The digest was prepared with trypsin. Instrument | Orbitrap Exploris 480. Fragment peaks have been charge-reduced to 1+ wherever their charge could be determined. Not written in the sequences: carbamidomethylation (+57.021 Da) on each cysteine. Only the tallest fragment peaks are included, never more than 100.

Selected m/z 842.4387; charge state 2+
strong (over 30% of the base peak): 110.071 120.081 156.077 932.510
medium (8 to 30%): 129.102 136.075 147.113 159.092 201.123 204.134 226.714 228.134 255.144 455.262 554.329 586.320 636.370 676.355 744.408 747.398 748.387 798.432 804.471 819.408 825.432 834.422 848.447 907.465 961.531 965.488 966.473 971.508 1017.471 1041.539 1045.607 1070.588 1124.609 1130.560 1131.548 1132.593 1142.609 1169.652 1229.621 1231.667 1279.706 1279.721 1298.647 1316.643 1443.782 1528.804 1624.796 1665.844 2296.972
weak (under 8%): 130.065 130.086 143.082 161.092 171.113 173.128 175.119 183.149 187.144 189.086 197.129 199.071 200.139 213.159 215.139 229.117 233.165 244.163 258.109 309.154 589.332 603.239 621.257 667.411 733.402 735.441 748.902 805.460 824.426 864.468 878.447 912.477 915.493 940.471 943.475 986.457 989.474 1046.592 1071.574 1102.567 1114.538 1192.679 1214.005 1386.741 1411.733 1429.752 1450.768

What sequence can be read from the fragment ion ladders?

Precursor (2+) at m/z 842.4387: neutral mass 1682.863 Da.

y series, C-terminal end first, starting from the mass of water plus a proton (19.018):
y1 156.077: +137.059 = H
y2 255.144: +99.067 = V
y4 455.262: +200.118 = possibly L/I + S, or T + V (order not shown)
y5 554.329: +99.067 = V
y6 667.411: +113.082 = L/I
y7 804.471: +137.060 = H
y9 1045.607: +241.136 = possibly L/I + Q (order not shown)
y10 1192.679: +147.072 = F
y11 1279.721: +87.042 = S
Subtract the last y ion from the whole peptide (MH+): 404.15 = unidentified residues

b fragments, read from the N-terminus, starting with one proton (1.007):
b2 189.086: +188.079 = possibly G + M, or S + T (order not shown)
b? 1017.471: +828.385 = unidentified residues
b? 1130.560: +113.089 = L/I
b? 1229.621: +99.061 = V
b? 1316.643: +87.022 = S
b? 1528.804: +212.161 = possibly L/I + V (order not shown)
MH+ - H2O - last b ion: 137.06 = H

Joining the ladders at b 189.086 and y 1279.721: 216.07 = possibly D + T, or E + S (order not shown)
Joining the ladders at b 1316.643 and y 255.144: 113.09 = L/I

These steps get as far as <gap 188.079><gap 216.07>SF<gap 241.136>HLVSLVH, leaving the gaps open. L is written for L/I.

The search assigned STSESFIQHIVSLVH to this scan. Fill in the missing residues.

188.079 = ST (calculated 188.080)
216.07 = SE (calculated 216.075)
241.136 = IQ (calculated 241.143)
The peptide's calculated mass is 1682.863 Da.

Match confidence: very high
Explained peaks: {"156.077": "y1", "255.144": "y2", "455.262": "y4", "554.329": "y5", "667.411": "y6", "804.471": "y7", "1045.607": "y9", "1192.679": "y10", "1279.721": "y11", "748.387": "y13^2", "189.086": "b2", "1017.471": "b9", "1130.560": "b10", "1229.621": "b11", "1316.643": "b12", "1429.752": "b13", "1528.804": "b14", "915.493": "y8-NH3", "258.109": "b3-H2O", "621.257": "b6-H2O", "1298.647": "b12-H2O", "1411.733": "b13-H2O", "161.092": "a2", "989.474": "a9", "110.071": "H immonium", "120.081": "F immonium"}